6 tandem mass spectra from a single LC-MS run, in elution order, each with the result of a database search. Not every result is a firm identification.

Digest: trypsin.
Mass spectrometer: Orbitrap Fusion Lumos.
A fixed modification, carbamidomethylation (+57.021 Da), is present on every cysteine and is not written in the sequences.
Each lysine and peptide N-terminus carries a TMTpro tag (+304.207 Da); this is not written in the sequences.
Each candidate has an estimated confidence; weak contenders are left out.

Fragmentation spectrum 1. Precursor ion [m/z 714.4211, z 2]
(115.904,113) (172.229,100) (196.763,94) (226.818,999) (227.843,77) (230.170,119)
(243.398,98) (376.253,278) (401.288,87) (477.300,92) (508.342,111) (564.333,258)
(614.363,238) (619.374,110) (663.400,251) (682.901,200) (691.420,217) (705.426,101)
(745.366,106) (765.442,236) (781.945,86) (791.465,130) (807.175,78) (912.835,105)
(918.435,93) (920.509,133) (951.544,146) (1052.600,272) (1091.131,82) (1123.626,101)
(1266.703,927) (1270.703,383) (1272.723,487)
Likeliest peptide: ATSVQT[+27.9949]GK
ID confidence: 0.90
Elemental formula: C49[13C]14H108N12[15N]4O20
Monoisotopic mass: 1426.8277 Da
Intensity explained: 29%
Stretches of unproven order: G7-K8
Annotated peaks: 376.253 (b1+), 477.300 (b2+), 508.342 (y2+), 564.333 (b3+), 619.374 (y3-H2O+), 663.400 (b4+), 765.442 (y4+), 791.465 (b5+), 920.509 (b6+), 951.544 (y6+), 1052.600 (y7+)

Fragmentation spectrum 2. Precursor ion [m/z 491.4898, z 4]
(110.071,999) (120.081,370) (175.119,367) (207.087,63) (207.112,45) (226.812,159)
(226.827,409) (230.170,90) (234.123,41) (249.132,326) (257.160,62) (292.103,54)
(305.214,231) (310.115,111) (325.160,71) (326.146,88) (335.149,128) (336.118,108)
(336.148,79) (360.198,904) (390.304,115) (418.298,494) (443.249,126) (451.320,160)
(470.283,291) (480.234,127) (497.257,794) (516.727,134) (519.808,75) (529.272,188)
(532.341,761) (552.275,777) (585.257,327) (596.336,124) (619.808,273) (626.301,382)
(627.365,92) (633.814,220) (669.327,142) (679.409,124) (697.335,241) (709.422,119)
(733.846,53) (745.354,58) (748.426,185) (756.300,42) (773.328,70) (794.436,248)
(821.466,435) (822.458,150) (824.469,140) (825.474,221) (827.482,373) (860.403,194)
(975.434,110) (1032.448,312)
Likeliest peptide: LNFS[+27.9949]HGDYAEHGQR
ID confidence: 0.90
Elemental formula: C79[13C]7H124N24[15N]2O27
Monoisotopic mass: 1961.9305 Da
Intensity explained: 66%
Stretches of unproven order: G12-Q13
Annotated peaks: 110.071 (Imm-H), 120.081 (Imm-F), 175.119 (y1+), 249.132 (y4++), 292.103 (internal S[+27.9949]HG-H2O), 305.214 (cleaved tag), 310.115 (internal S[+27.9949]HG), 336.118 (internal GDY), 360.198 (y3+), 390.304 (a1+), 418.298 (b1+), 480.234 (y4-NH3+), 497.257 (y4+), 516.727 (y9++), 532.341 (b2+), 552.275 (b7++), 585.257 (y10++), 626.301 (y5+), 669.327 (b9++), 679.409 (b3+), 697.335 (y6+), 733.846 (b10++), 773.328 (y13++), 794.436 (b4+), 860.403 (y7+), 975.434 (y8+), 1032.448 (y9+)

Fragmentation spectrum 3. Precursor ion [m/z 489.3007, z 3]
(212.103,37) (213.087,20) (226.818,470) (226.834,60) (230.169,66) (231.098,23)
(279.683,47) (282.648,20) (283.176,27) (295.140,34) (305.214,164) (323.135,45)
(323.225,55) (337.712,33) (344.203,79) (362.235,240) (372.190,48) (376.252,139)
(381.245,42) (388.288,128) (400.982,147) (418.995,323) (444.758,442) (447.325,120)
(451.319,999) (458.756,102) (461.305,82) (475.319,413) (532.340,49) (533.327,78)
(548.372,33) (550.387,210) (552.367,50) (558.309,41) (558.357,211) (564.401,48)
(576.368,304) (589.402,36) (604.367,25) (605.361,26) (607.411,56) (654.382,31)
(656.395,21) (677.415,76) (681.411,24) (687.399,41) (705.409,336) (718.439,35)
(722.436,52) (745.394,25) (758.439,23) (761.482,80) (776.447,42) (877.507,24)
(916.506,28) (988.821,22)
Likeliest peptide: unidentified

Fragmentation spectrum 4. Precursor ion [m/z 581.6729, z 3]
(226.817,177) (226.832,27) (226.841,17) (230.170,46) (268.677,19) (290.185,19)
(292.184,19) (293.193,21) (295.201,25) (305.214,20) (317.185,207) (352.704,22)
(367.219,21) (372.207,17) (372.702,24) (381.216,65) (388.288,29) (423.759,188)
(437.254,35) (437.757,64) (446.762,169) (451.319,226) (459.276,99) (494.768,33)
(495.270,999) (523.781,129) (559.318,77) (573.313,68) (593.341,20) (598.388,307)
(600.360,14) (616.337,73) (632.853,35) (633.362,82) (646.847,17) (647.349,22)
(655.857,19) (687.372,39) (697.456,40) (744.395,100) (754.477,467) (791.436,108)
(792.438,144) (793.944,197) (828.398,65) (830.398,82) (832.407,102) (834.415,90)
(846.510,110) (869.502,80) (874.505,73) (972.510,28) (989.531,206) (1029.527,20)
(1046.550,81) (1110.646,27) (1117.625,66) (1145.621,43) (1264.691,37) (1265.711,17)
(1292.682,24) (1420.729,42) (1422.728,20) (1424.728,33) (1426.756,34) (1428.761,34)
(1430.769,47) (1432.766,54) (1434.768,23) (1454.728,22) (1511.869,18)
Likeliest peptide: RGDAGLN[+0.9840]GVFK
ID confidence: 0.99
Elemental formula: C65[13C]14H129N17[15N]4O22
Monoisotopic mass: 1741.9972 Da
Intensity explained: 63%
Stretches of unproven order: R1-D3
Annotated peaks: 305.214 (cleaved tag), 317.185 (b3++), 352.704 (b4++), 372.207 (b5-H2O++), 372.702 (b5-NH3++), 381.216 (b5++), 437.757 (b6++), 451.319 (y1+), 495.270 (b7++), 523.781 (b8++), 573.313 (b9++), 598.388 (y2+), 616.337 (b3-NH3+), 633.362 (b3+), 646.847 (b10++), 647.349 (b10++ isotope), 687.372 (b4-NH3+), 697.456 (y3+), 744.395 (b5-NH3+), 754.477 (y4+), 846.510 (a6+), 869.502 (y5+), 874.505 (b6+), 972.510 (b7-NH3+), 989.531 (b7+), 1029.527 (b8-NH3+), 1046.550 (b8+), 1110.646 (y8+), 1117.625 (a9+), 1145.621 (b9+), 1264.691 (y10-H2O+), 1292.682 (b10+)

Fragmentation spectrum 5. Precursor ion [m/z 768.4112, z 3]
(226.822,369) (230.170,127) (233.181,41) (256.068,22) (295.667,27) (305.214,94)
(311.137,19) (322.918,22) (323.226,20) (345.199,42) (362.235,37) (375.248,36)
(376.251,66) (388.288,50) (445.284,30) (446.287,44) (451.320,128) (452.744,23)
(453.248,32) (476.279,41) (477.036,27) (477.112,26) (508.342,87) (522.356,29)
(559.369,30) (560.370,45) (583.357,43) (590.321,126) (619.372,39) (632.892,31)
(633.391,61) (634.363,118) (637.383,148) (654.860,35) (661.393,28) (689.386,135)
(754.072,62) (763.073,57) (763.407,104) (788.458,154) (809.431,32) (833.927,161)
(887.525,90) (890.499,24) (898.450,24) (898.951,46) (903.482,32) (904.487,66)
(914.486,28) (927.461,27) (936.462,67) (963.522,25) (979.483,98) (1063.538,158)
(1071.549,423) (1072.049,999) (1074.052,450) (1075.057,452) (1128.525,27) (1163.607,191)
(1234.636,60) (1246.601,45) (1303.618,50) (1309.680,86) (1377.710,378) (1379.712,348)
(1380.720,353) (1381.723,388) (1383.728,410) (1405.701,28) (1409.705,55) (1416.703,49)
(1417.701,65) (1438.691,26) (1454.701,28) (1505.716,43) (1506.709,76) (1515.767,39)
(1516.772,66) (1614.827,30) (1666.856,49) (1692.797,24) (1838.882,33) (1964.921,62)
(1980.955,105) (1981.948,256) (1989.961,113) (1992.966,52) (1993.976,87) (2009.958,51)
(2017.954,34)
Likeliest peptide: GNNVVVLGTQWGDEGK with a sodium ion in place of a proton (+21.982 Da) (unlocalised)
ID confidence: 0.40
Annotated peaks: 305.214 (cleaved tag), 362.235 (b1+), 451.320 (y1+), 476.279 (b2+), 508.342 (y2+), 590.321 (b3+), 619.372 (y3-H2O+), 637.383 (y3+), 661.393 (a4+), 689.386 (b4+), 788.458 (b5+), 887.525 (b6+), 914.486 (y14++), 1128.525 (y7-NH3+), 1246.601 (y8+), 1303.618 (y9+), 1416.703 (y10+), 1417.701 (y10+ isotope), 1515.767 (y11+), 1516.772 (y11+ isotope), 1614.827 (y12+), 1666.856 (b13+)

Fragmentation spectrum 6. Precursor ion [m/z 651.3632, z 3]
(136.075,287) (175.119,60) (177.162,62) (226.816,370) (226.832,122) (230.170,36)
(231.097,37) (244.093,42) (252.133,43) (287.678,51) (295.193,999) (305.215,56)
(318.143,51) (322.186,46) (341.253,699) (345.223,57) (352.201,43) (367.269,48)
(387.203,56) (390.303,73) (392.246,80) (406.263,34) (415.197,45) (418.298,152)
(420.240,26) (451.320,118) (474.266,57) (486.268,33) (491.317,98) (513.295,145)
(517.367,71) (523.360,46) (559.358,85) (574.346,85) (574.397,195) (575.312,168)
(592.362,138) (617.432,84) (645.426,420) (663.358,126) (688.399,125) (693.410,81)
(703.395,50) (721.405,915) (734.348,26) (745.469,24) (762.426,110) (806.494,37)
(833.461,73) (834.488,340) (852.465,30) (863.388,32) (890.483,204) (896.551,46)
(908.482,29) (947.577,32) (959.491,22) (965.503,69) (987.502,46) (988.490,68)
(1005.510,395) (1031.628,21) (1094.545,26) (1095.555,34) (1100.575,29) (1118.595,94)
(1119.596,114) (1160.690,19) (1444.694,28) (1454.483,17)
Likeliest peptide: SVTEILN[+0.9840]GAVNQVFR
ID confidence: 0.90
Elemental formula: C80[13C]7H143N21[15N]2O27
Monoisotopic mass: 1951.0699 Da
Intensity explained: 38%
Stretches of unproven order: N11-V13
Annotated peaks: 175.119 (y1+), 244.093 (internal N[+0.9840]GA), 305.215 (cleaved tag), 322.186 (y2+), 392.246 (b1+), 491.317 (b2+), 574.346 (b3-H2O+), 592.362 (b3+), 663.358 (y5+), 693.410 (a4+), 703.395 (b4-H2O+), 721.405 (b4+), 762.426 (y6+), 806.494 (a5+), 833.461 (y7+), 834.488 (b5+), 890.483 (y8+), 947.577 (b6+), 988.490 (y9-NH3+), 1005.510 (y9+), 1118.595 (y10+), 1119.596 (y10+ isotope)